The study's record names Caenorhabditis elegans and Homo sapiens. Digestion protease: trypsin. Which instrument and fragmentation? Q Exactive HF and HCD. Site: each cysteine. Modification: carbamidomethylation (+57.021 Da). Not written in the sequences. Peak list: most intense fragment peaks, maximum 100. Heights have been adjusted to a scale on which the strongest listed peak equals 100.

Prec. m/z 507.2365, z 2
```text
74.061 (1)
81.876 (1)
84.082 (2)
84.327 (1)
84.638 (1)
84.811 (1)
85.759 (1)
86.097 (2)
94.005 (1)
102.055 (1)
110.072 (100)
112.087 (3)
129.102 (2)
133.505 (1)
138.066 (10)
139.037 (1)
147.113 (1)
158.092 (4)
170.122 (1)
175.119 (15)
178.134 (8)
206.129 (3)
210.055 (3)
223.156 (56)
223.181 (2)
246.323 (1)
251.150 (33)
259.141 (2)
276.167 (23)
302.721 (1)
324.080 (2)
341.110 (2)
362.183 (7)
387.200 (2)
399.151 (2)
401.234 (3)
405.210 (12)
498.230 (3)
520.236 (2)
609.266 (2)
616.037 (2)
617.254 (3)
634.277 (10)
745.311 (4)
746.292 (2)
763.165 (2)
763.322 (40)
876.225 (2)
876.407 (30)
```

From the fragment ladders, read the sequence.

Precursor at m/z 507.2365 and 2+, hence neutral mass 1012.458 Da.

For the y series, read from the C-terminus and start from water plus a proton (19.018):
y1 175.119: +156.101 = R
y2 276.167: +101.048 = T
y3 405.210: +129.043 = E
y4 520.236: +115.026 = D
y5 634.277: +114.041 = N
y6 763.322: +129.045 = E
y7 876.407: +113.085 = L/I
Final y -> MH+: 137.06 = H

Starting from a proton (1.007), the b series reads from the N-terminus:
b2 251.150: +250.143 = possibly H + L/I
b? 609.266: +358.116 = an unassigned stretch
From the last b ion to the whole peptide (MH+ - H2O): 386.19 = an unassigned stretch

Peptide: HLENDETR | calculated mass: 1012.457 Da. The steps do not tell L from I, so the letters chosen there are not shown by the ladders.

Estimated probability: 0.99
Matched peaks: 110.072 = immonium H; 223.156 = a2; 763.322 = y6; 251.150 = b2; 876.407 = y7; 276.167 = y2; 175.119 = y1; 405.210 = y3; 634.277 = y5; 362.183 = b3-H2O; 745.311 = y6-H2O; 158.092 = y1-NH3; 617.254 = y5-NH3; 498.230 = parent-H2O(2+); 112.087 = immonium R-NH3; 259.141 = y2-NH3; 609.266 = b5; 86.097 = immonium L/I; 746.292 = y6-NH3; 387.200 = y3-H2O; 520.236 = y4; 74.061 = immonium T; 102.055 = immonium E